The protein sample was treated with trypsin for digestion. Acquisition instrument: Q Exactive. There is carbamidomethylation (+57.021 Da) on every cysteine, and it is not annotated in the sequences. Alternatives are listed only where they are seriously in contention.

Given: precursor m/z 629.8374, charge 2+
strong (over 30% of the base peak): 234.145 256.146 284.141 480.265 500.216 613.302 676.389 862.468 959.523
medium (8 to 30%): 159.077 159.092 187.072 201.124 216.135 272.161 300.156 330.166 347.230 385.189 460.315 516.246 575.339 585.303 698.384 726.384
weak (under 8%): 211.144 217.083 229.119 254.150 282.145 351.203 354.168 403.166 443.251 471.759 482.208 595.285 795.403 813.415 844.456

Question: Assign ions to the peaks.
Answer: 234.15: y2, 347.23: y3, 460.32: y4, 575.34: y5, 676.39: y6, 862.47: y7, 959.52: y8, 480.27: y8++, 187.07: b2, 300.16: b3, 216.14: y2-H2O, 844.46: y7-H2O, 282.15: b3-H2O, 159.08: a2, 272.16: a3, 201.12: int. IS, 211.14: int. LP, 217.08: int. TD, 229.12: int. DL, 256.15: int. PW-CO, 284.14: int. PW, 330.17: int. TDL, 385.19: int. PWT, 443.25: int. TDLI, 500.22: int. PWTD, 516.25: int. WTDL, 613.30: int. PWTDL, 726.38: int. PWTDLI, 159.09: immonium W

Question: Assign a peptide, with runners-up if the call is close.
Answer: {"ADLPWTDLISK": 0.99}

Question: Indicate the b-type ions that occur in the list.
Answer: b2 and b3.

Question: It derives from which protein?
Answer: FAD-binding PCMH-type domain-containing protein (THAPSDRAFT_bd1810, B8LE89, Thalassiosira pseudonana), residues 34 to 44.